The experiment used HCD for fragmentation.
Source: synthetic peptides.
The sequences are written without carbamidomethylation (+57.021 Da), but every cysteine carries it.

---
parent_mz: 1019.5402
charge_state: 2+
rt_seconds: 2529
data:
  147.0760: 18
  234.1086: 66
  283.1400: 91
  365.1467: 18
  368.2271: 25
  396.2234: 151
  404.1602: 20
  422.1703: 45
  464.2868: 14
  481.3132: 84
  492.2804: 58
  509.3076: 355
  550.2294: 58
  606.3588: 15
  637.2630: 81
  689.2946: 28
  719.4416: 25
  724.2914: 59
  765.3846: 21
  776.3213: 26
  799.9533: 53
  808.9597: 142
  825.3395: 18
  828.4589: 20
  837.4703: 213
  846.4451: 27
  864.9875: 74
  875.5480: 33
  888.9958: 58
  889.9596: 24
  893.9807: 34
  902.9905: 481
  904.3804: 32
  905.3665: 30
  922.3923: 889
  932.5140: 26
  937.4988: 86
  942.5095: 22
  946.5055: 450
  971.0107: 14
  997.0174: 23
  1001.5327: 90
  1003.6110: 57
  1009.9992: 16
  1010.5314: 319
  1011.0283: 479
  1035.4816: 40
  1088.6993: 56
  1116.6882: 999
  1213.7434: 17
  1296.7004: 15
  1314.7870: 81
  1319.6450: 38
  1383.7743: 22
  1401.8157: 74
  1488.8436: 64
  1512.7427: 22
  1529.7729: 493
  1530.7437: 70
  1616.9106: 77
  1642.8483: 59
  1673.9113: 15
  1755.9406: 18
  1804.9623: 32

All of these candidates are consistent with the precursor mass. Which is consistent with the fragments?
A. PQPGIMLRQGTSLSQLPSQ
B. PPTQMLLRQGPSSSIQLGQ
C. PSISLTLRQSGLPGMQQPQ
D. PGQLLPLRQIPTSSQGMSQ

The peptide is PGQLLPLRQIPTSSQGMSQ (D).

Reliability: 0.99
Peak identities:
147.08  y1
234.11  y2
283.14  b3
365.15  y3
368.23  a4
396.22  b4
404.16  y4-H2O
422.17  y4
481.31  a5
492.28  b5-NH3
509.31  b5
550.23  y5
606.36  b6
637.26  y6
719.44  b7
724.29  y7
765.38  y14++
799.95  b15-H2O++
808.96  b15++
825.34  y8
828.46  b16-H2O++
837.47  b16++
875.55  b8
893.98  b17-H2O++
902.99  b17++
904.38  y9-H2O
905.37  y9-NH3
922.39  y9
937.50  b18-H2O++
942.51  y17++
946.51  b18++
971.01  y18++
1003.61  b9
1010.53  parent-H2O++
1011.03  parent-NH3++
1035.48  y10
1088.70  a10
1116.69  b10
1213.74  b11
1314.79  b12
1319.65  y12
1401.82  b13
1488.84  b14
1512.74  y14-NH3
1529.77  y14
1616.91  b15
1642.85  y15
1755.94  y16
1804.96  b17